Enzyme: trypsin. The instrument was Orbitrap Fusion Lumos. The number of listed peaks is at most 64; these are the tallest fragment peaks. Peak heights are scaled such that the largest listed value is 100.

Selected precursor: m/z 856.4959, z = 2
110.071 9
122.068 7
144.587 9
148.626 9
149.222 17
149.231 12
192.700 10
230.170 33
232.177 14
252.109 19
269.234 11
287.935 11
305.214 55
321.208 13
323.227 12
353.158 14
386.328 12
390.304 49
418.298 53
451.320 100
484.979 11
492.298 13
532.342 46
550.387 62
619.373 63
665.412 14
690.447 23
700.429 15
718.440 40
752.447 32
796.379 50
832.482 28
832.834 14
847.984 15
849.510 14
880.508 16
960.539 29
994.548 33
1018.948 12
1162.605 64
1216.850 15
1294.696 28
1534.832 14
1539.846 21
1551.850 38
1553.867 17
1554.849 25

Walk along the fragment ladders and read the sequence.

With m/z 856.4959 and charge 2+, the precursor has a neutral mass of 1710.977 Da.

y series, C-terminal end first, starting from the mass of water plus a proton (19.018):
y1 451.320: +432.302 = K(+304.21)
y2 550.387: +99.067 = V
y3 665.412: +115.025 = D
y4 752.447: +87.035 = S
y5 880.508: +128.061 = Q
y6 994.548: +114.040 = N
y? 1294.696: +300.148 = a gap that this step does not resolve
Final y -> MH+: 417.29 = L/I with the terminal +304.21

The b ions, taken from the N-terminus, build up from a proton (1.007):
b1 418.298: +417.291 = L/I with the terminal +304.21
b2 532.342: +114.044 = N
b3 619.373: +87.031 = S
b4 718.440: +99.067 = V
b5 832.482: +114.042 = N
b6 960.539: +128.057 = Q
b8 1162.605: +202.066 = a gap that fits A + M, or C + V, or D + S (order open)
Delta mass, final b ion to full peptide (MH+ minus water): 531.37 = a gap that fits K(+304.21) + V (order open)

Result: [TMTpro]-INSVNQSDVK[TMTpro], 1710.976 Da (calculated). The steps do not tell L from I, so the letters chosen there are not shown by the ladders.

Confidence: very strong, 99%
Peaks accounted for:
- intact tag, 305.214
- a1, 390.304
- b1, 418.298
- y1, 451.320
- b2, 532.342
- y2, 550.387
- b3, 619.373
- y3, 665.412
- a4, 690.447
- b4-H2O, 700.429
- b4, 718.440
- y4, 752.447
- b5, 832.482
- prec-NH3(2+), 847.984
- y5, 880.508
- b6, 960.539
- y6, 994.548
- b8, 1162.605
- y9, 1294.696